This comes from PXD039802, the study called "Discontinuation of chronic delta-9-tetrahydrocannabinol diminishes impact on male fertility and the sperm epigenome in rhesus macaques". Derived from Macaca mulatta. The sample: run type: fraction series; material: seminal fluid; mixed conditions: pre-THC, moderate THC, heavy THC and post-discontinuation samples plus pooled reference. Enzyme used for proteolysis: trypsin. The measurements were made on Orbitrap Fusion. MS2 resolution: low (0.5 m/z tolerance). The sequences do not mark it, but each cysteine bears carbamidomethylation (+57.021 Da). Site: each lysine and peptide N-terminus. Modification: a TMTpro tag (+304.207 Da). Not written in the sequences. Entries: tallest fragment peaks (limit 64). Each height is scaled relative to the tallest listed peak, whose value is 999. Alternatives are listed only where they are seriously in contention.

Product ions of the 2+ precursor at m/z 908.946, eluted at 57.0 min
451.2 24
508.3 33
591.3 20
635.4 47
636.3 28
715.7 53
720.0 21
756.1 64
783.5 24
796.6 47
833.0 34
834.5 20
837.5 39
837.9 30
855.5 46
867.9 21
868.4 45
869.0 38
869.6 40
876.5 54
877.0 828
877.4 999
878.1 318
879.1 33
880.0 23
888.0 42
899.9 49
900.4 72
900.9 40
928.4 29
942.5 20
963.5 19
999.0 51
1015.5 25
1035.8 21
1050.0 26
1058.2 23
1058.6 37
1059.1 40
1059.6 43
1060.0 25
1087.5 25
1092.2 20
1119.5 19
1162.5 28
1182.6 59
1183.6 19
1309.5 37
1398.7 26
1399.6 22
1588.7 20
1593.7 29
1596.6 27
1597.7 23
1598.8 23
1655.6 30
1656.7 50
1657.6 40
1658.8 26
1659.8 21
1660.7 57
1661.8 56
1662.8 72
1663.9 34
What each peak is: {"451.2": "y1", "508.3": "y2", "635.4": "b3", "837.5": "b5-H2O", "855.5": "b5", "1015.5": "b6", "1162.5": "b7", "1182.6": "y7", "1183.6": "y7 isotope", "1309.5": "b8", "1398.7": "y9", "1399.6": "y9 isotope"}
Candidate peptides:
#1 NSEGYCFM(ox)GK: 0.90
Modifications: oxidation on M8 | Explained intensity: 10% | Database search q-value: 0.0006 | From protein: ADAM metallopeptidase domain 7 (ADAM7, A0A5K1VF20) | Protein positions: 494-503 | Order taken from the database: S2-E3, G4-Y5